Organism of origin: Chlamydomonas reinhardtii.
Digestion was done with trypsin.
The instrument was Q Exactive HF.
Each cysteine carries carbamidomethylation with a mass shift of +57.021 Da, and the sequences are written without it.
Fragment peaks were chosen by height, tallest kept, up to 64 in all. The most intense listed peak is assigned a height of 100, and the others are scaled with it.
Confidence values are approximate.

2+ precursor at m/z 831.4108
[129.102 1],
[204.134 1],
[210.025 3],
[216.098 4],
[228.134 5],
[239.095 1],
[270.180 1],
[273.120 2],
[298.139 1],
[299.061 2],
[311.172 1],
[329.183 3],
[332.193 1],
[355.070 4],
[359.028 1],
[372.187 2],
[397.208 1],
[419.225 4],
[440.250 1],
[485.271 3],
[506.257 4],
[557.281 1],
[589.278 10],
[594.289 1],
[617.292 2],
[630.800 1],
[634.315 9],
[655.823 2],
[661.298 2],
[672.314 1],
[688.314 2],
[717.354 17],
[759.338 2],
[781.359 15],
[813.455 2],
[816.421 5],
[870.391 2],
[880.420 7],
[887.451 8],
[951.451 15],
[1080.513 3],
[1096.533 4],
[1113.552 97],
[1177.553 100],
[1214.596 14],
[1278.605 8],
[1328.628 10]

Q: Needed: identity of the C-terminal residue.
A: Lysine (K).

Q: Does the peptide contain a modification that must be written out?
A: Yes, as follows: oxidation on M10.

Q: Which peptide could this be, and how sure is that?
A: GVINTPEAVM(+15.99)QSSQGK - 0.99

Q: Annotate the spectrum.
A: y11 (1177.553), y11-CH4SO (1113.552), y7-CH4SO (717.354), y7 (781.359), y9 (951.451), y12-CH4SO (1214.596), y11²⁺ (589.278), y6 (634.315), y12 (1278.605), y8 (880.420), y8-CH4SO (816.421), int IN (228.134), y4 (419.225), int NT (216.098), y5 (506.257), b5 (485.271), int INT (329.183), y13-NH3²⁺ (688.314), int SQG (273.120), y6-NH3 (617.292), b3 (270.180), y11-CH4SO²⁺ (557.281), int PEA (298.139), y2 (204.134), a2 (129.102), int PEAV (397.208), y12-H2O²⁺ (630.800), int INT-H2O (311.172), y3 (332.193)

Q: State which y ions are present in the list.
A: y2, y3, y4, y5, y6, y7, y8, y9, y11 and y12.